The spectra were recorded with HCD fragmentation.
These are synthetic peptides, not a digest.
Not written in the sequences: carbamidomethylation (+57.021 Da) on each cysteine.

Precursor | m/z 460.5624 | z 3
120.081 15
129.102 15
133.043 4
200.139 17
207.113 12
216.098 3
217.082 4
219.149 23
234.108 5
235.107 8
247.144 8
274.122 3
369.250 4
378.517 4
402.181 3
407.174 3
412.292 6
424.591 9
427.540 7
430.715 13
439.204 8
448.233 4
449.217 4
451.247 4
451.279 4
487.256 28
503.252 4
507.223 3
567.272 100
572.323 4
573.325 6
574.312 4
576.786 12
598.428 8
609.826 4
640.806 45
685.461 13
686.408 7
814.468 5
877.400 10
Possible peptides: {"VFCLSSEEPRR": 0.90}
Modifications: only the fixed ones
Error: -0.7 ppm
Observed mass: 1378.665 Da
What each peak is:
120.08: imm(F)
133.04: imm(C(cam))
217.08: int. SE
219.15: a2
247.14: b2
274.12: int. CL
378.52: y9^3
407.17: b3
427.54: y10^3
430.72: y7^2
487.26: y8^2
567.27: y9^2
640.81: y10^2